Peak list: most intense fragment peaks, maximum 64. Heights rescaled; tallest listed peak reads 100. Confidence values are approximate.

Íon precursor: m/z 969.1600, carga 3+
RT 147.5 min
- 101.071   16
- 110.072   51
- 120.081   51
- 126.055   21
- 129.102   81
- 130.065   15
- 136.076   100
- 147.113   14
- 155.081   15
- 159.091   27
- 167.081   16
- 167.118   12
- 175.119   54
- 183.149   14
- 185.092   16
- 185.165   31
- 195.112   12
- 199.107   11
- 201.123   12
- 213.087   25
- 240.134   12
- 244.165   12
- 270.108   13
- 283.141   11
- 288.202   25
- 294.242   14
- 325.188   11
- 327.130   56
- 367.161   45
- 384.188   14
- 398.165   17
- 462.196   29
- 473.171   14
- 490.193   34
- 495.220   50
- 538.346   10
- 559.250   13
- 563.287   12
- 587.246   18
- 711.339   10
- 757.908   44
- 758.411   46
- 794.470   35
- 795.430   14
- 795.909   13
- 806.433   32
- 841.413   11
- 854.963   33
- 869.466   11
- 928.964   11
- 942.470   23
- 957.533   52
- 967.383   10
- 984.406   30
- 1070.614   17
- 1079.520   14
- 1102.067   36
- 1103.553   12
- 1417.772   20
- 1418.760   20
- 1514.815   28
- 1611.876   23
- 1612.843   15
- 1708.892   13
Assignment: LVPDNYPPGDQPPPPSYIYGAQHLLR with an M+1 precursor
Chance of being right: 75%
Runners-up: LVPDN(deam)YPPGDQPPPPSYIYGAQHLLR (15%)
The 1 Da shift has two readings: isotope or deamidation.
Measured neutral mass: 2904.458 Da (M+1 peak)
Fragment matches, taking the likeliest candidate: 175.119 [y1] | 288.202 [y2] | 538.346 [y4] | 794.470 [y7] | 957.533 [y8] | 1070.614 [y9] | 1417.772 [y12] | 1514.815 [y13] | 757.908 [y13²⁺] | 1611.876 [y14] | 806.433 [y14²⁺] | 1708.892 [y15] | 854.963 [y15²⁺] | 1102.067 [y20²⁺] | 325.188 [y5-NH3²⁺] | 185.165 [a2] | 270.108 [int. PGD] | 327.130 [int. PDN] | 367.161 [int. PPGD] | 398.165 [int. PGDQ] | 490.193 [int. PDNY] | 495.220 [int. PPGDQ] | 587.246 [int. PDNYP] | 101.071 [imm Q] | 110.072 [imm H] | 136.076 [imm Y] | 758.411 [y13²⁺+i]

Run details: Organism: Homo sapiens. Recorded for this sample: material: peripheral blood mononuclear cells; treatment: inflammatory stimulation plus dexamethasone; extract: nuclear proteins; method: Q Exactive LC-MS/MS. The digestion used trypsin. Fragmentation was carried out by HCD.